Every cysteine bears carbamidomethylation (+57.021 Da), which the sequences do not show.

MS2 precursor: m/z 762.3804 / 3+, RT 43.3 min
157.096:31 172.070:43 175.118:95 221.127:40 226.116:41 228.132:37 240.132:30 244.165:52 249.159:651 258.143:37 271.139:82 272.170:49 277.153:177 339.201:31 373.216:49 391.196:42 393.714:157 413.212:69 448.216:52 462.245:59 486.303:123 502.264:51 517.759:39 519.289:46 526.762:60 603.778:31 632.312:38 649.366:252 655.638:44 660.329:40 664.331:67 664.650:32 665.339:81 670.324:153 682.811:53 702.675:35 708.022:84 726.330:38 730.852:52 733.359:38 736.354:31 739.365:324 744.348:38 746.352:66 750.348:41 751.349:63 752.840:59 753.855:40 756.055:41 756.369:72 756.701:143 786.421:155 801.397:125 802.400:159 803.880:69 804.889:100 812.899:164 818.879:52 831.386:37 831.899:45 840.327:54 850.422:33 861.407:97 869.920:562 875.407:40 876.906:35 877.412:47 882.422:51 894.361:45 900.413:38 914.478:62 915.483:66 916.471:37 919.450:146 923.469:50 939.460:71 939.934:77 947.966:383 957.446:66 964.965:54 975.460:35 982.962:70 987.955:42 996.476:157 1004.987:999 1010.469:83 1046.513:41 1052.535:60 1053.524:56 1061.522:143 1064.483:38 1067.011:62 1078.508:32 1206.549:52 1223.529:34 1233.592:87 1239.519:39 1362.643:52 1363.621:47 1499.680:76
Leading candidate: YLNGVNFPGRDEHHYITPR, 0.98
Calculated mass: 2284.1137 Da
Precursor error: +2.5 ppm
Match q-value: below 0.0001
Measured neutral mass: 2284.119 Da
Residues the ladder does not order: P8-D11
Peak assignments: y17^2+ at 1004.987; a2 at 249.159; y14^2+ at 869.920; y16^2+ at 947.966; y12^2+ at 739.365; y5 at 649.366; b2 at 277.153; y13^2+ at 812.899; y17-NH3^2+ at 996.476; y6^2+ at 393.714; y6 at 786.421; y17^3+ at 670.324; y15^2+ at 919.450; y18^2+ at 1061.522; parent-NH3^3+ at 756.701; y4 at 486.303; y14-NH3^2+ at 861.407; y1 at 175.118; b11 at 1233.592; y18^3+ at 708.022; int. NGV at 271.139; b13 at 1499.680; parent-H2O^3+ at 756.369; y16-NH3^2+ at 939.460; y13-H2O^2+ at 803.880; y8 at 1052.535; y8^2+ at 526.762; y7^2+ at 462.245; b4 at 448.216; b14^2+ at 818.879; y12-NH3^2+ at 730.852; b12 at 1362.643; y7 at 923.469; y3 at 373.216; y2 at 272.170; int. NG at 172.070; b3 at 391.196; b13^2+ at 750.348; y8-H2O^2+ at 517.759; b15^2+ at 900.413; y16^3+ at 632.312; int. LN at 228.132; int. GV at 157.096

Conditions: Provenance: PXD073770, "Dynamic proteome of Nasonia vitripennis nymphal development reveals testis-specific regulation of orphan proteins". The biological material was derived from Nasonia vitripennis. enzyme=trypsin. The mass spectrometer was Q Exactive HF.